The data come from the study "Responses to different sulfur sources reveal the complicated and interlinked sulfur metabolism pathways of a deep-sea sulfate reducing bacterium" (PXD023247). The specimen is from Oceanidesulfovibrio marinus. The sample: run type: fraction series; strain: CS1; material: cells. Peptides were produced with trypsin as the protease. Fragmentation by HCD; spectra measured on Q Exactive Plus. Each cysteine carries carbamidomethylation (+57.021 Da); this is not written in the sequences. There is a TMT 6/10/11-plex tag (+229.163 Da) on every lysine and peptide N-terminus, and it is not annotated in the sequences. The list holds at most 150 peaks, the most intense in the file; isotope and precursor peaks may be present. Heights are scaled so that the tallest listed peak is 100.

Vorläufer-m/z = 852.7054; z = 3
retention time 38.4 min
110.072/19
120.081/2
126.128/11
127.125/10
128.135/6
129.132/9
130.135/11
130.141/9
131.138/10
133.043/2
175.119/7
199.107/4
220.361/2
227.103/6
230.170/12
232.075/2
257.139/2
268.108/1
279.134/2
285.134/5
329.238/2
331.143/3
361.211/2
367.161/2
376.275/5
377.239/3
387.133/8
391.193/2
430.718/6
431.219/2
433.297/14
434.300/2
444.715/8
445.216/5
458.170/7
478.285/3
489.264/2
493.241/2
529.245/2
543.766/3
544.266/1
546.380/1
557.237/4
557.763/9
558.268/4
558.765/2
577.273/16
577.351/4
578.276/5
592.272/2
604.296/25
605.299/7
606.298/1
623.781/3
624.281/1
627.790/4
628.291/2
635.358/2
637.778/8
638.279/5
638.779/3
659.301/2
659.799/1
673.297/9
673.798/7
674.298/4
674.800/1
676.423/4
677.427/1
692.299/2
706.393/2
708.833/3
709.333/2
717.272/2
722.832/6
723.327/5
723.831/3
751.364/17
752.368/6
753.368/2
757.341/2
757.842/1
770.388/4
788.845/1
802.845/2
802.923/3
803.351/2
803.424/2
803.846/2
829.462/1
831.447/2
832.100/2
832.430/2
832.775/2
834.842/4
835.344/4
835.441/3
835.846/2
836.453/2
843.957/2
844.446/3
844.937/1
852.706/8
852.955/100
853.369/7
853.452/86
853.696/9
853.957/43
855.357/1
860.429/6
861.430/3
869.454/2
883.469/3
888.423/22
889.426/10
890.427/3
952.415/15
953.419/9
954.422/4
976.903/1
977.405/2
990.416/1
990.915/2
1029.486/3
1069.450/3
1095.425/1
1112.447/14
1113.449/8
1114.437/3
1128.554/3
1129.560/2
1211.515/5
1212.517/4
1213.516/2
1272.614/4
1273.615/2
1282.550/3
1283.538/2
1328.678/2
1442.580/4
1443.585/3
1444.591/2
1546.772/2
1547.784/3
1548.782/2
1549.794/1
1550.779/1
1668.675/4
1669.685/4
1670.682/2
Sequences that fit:
1. MQDFHPECAVCPYDWSER (confident)
Chemical formula: C108[13C]4H159N28[15N]O34S3
Mass error: +2.8 ppm
Explained intensity: 55%
Bonds covered: 16 of 17
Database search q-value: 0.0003
Taxon: Oceanidesulfovibrio marinus
Neutral mass: 2555.094 Da
Residues the ladder does not order: S16-E17
Labelled peaks: immonium H 110.07; immonium F 120.08; reporter ion 126.13; reporter ion 127.13; reporter ion 128.14; reporter ion 129.13; reporter ion 130.14; reporter ion 130.14; reporter ion 131.14; immonium C(cam) 133.04; y(1) 175.12; int(PE-CO) 199.11; int(PE) 227.10; cleaved tag 230.17; int(CA) 232.08; int(FH-CO) 257.14; int(FH) 285.13; int(CAV) 331.14; b(1) 361.21; int(PEC) 387.13; y(3) 391.19; b(5)(2+) 444.72; b(5)(2+)+i 445.22; int(PECA) 458.17; b(2) 489.26; b(6)(2+) 493.24; int(PECAV) 557.24; b(7)(2+) 557.76; b(7)(2+)+i 558.27; b(7)(2+)+2i 558.77; y(4) 577.27; y(4)+i 578.28; b(3) 604.30; b(3)+i 605.30; b(3)+2i 606.30; b(8)(2+) 637.78; b(8)(2+)+i 638.28; b(8)(2+)+2i 638.78; b(9)(2+) 673.30; b(9)(2+)+i 673.80; b(9)(2+)+2i 674.30; b(9)(2+)+3i 674.80; y(5) 692.30; int(PECAVC) 717.27; b(10)(2+) 722.83; b(10)(2+)+i 723.33; b(10)(2+)+2i 723.83; b(4) 751.36; b(4)+i 752.37; b(4)+2i 753.37; b(11)(2+) 802.85; b(11)(2+)+i 803.35; b(11)(2+)+2i 803.85; y(13)(2+) 834.84; y(13)(2+)+i 835.34; y(13)(2+)+2i 835.85; p(3+) 852.71; y(6) 855.36; a(5) 860.43; a(5)+i 861.43; b(5) 888.42; b(5)+i 889.43; b(5)+2i 890.43; y(7) 952.42; y(7)+i 953.42; y(7)+2i 954.42; y(15)(2+) 976.90; y(15)(2+)+i 977.41; b(14)(2+) 990.42; b(14)(2+)+i 990.92; y(8)-NH3 1095.43; y(8) 1112.45; y(8)+i 1113.45; y(9) 1211.52; y(9)+i 1212.52; y(9)+2i 1213.52; y(10) 1282.55; y(11) 1442.58; y(11)+i 1443.59; y(11)+2i 1444.59; y(13) 1668.68; y(13)+i 1669.69; y(13)+2i 1670.68